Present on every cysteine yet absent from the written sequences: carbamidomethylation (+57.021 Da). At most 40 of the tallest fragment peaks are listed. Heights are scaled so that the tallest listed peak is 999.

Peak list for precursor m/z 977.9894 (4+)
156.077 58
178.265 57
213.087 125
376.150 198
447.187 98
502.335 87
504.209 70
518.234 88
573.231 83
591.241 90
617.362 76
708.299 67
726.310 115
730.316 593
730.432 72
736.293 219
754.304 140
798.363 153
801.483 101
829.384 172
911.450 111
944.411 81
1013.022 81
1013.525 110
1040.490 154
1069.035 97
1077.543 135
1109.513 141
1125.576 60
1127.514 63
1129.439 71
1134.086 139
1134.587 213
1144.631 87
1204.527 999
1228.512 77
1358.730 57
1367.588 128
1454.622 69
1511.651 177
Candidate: VPDNGSLDIESLDSSLIENTLNSHDVTNQALDIITR, 90%
Modified residues: none
Formula: C164H270N46O64
Calculated mass: 3907.9287 Da
Precursor mass error: -0.1 ppm
Backbone bonds with an ion: 12 of 35
Protein match: Probable transcription factor TDA9 (TDA9, Q04545)
Observed mass: 3907.928 Da
Order not fixed by the main ion series: V1-D8, L12-L16, N19-H24, D25-V26, T27-Q29, A30-L31, I33-R36
Peak labels:
156.077 58 unassigned
178.265 57 unassigned
213.087 125 unassigned
376.150 198 unassigned
447.187 98 unassigned
502.335 87 y_4
504.209 70 unassigned
518.234 88 unassigned
573.231 83 unassigned
591.241 90 unassigned
617.362 76 y_5
708.299 67 unassigned
726.310 115 unassigned
730.316 593 unassigned
730.432 72 unassigned
736.293 219 unassigned
754.304 140 unassigned
798.363 153 b_8
801.483 101 y_7
829.384 172 unassigned
911.450 111 b_9
944.411 81 unassigned
1013.022 81 y_18(2+)
1013.525 110 y_18(2+) 13C
1040.490 154 b_10
1069.035 97 y_19-NH3(2+)
1077.543 135 y_19(2+)
1109.513 141 b_11-H2O
1125.576 60 y_20-NH3(2+)
1127.514 63 b_11
1129.439 71 unassigned
1134.086 139 y_20(2+)
1134.587 213 y_20(2+) 13C
1144.631 87 y_10
1204.527 999 unassigned
1228.512 77 unassigned
1358.730 57 y_12
1367.588 128 unassigned
1454.622 69 unassigned
1511.651 177 unassigned

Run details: Species: Saccharomyces cerevisiae. Experimental condition: material: recombinant full-length Sgo1 with condensin holo-complex; treatment: BS3 crosslinking; extract: gel band, GluC then trypsin digest. Proteolysis was carried out with trypsin. The instrument was Orbitrap Fusion Lumos.